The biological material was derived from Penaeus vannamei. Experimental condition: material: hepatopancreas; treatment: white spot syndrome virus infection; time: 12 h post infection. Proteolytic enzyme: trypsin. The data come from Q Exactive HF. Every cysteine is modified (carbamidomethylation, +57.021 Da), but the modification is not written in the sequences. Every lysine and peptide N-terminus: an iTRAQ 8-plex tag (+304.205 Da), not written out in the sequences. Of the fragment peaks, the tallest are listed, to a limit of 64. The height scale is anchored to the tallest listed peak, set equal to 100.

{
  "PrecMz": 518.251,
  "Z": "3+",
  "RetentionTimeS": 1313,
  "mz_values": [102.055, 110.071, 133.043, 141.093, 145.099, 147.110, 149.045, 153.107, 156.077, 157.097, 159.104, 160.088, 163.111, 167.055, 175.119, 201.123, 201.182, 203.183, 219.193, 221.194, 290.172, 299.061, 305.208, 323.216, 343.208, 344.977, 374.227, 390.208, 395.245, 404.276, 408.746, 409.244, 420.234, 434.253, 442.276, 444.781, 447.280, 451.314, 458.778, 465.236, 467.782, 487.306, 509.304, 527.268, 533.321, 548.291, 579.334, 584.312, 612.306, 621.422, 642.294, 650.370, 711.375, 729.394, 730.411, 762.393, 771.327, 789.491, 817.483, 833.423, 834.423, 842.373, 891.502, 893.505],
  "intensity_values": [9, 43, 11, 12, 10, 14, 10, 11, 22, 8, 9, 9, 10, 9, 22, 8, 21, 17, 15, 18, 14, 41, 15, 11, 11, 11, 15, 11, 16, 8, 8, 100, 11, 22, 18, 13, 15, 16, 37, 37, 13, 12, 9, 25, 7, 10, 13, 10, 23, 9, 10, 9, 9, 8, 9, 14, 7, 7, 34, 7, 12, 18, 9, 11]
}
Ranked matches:
1. CFVAEDHSQR - 99%
Modifications: only the fixed ones
Explained intensity: 23%
Backbone bonds with an ion: 8 of 9
Precursor neutral mass: 1551.731 Da
Termini: one end was not made by the enzyme
Stretches of unproven order: S8-Q9
What each peak is:
* 102.055 = immonium E
* 110.071 = immonium H
* 133.043 = immonium C(cam)
* 175.119 = y1
* 390.208 = y3
* 465.236 = b1
* 527.268 = y4
* 584.312 = a2
* 612.306 = b2
* 642.294 = y5
* 711.375 = b3
* 771.327 = y6
* 842.373 = y7